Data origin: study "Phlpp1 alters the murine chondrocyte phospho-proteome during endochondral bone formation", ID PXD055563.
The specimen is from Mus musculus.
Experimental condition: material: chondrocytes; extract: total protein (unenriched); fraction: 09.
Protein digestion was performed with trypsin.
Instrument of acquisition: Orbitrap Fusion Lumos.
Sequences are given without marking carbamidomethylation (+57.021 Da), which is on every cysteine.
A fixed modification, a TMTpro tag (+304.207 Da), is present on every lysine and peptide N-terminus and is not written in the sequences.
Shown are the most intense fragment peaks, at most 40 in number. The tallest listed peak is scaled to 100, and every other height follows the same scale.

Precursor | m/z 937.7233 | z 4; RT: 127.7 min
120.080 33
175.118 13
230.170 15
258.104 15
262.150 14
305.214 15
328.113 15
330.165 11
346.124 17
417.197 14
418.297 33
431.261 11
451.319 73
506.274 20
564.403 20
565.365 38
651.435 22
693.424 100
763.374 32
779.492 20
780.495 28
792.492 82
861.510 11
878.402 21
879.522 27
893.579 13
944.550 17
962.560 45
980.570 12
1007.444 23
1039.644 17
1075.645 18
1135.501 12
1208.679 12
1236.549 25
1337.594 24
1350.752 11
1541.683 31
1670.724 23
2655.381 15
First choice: LFQVSTLDAALSGNLSGVEGFTTQEDQEMLSR (prob. 99%)
Modifications: only the fixed ones | Chemical formula: C155[13C]7H260N40[15N]2O57S | Calculated monoisotopic mass: 3746.8634 Da | Error: +0.2 ppm | Matched intensity: 70% | Backbone bonds with an ion: 19 of 31 | Precursor neutral mass: 3746.864 Da
Fragment assignments: 693.42 b3; 792.49 b4; 962.56 b6-18; 565.37 b2; 418.30 b1; 120.08 imm(F); 763.37 y6; 1541.68 y13; 879.52 b5; 1236.55 y10; 1337.59 y11; 1670.72 y14; 1007.44 y8; 878.40 y7; 506.27 y4; 1075.65 b7-18; 305.21 intact tag; 417.20 int(STLD); 262.15 y2; 175.12 y1; 1135.50 y9; 1208.68 b8; 980.57 b6; 861.51 b5-18; 1350.75 b10; 330.17 int(TLD)